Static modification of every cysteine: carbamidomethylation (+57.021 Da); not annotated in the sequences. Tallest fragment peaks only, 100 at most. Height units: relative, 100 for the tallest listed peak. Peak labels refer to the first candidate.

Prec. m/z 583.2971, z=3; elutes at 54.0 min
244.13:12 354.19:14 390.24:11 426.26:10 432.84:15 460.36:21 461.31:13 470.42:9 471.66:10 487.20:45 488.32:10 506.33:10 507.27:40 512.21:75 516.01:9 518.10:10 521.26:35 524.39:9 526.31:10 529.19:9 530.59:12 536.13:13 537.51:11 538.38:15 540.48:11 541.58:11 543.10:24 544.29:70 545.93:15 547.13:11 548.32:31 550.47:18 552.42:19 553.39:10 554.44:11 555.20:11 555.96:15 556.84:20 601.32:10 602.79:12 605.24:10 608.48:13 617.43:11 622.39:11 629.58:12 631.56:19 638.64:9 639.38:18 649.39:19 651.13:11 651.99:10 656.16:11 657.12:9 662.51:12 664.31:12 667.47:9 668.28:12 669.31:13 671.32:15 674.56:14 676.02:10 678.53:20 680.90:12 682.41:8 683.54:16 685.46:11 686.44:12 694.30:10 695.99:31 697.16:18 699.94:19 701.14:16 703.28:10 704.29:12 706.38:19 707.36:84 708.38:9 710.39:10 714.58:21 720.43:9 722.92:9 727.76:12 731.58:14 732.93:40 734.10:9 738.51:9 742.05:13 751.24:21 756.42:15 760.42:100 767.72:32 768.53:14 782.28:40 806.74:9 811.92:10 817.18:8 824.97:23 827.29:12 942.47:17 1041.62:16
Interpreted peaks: y4 390.24, y5 487.20, y6 544.29, y7 707.36, y7++ 354.19, y11++ 639.38, y12++ 695.99, y13++ 760.42, y13+++ 507.27, y14++ 824.97, b6 756.42, b7 942.47, b8 1041.62, b8++ 521.26, b9++ 602.79, b10++ 631.56, y5 M+1 488.32
Peptide: VEELERWVYGPGGTR
Probability: 99%
Monoisotopic mass: 1746.8689 Da
Cleavages seen: 10 of 14
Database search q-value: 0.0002
Measured neutral mass: 1746.869 Da
Stretches of unproven order: E5-R6, G12-R15

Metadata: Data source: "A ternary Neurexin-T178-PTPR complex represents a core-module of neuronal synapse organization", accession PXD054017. Species in the dataset: Mus musculus and Rattus norvegicus. Sample details: material: brain membrane fraction; treatment: affinity purification with anti-GBRG2; method: Orbitrap Elite, CID top10. For digestion, trypsin was used. MS2 resolution: low (0.5 m/z tolerance).